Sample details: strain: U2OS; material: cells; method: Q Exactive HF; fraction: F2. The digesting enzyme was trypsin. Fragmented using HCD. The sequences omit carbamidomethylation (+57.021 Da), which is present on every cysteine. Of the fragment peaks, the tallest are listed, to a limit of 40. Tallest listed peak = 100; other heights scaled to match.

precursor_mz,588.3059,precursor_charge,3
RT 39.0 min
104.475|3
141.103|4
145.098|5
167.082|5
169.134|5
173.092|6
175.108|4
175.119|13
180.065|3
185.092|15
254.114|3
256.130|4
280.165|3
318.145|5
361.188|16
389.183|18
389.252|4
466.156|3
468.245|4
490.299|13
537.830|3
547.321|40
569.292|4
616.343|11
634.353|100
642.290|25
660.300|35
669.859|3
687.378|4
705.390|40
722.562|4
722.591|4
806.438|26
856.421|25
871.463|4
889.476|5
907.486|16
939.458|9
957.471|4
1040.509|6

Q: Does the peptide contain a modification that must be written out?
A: No, there is none to report.

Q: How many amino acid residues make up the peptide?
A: The peptide has 18 residues.

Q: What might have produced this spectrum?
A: APGYPSSPVTTASGTTLR
Confidence in the match: very high, 99%

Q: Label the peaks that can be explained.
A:
141.103,a2
145.098,internal-TA-CO
167.082,internal-PS-H2O
173.092,internal-TA
175.119,y1
185.092,internal-PS
318.145,internal-PGY
361.188,a4
389.183,b4
389.252,y3
468.245,internal-PSSPV
490.299,y4
547.321,y5
569.292,internal-PSSPVT
616.343,y6-H2O
634.353,y6
642.290,b7-H2O
660.300,b7
687.378,y7-H2O
705.390,y7
806.438,y8
856.421,b9
889.476,y9-H2O
907.486,y9
939.458,b10-H2O
957.471,b10
1040.509,b11-H2O

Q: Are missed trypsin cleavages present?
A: None present.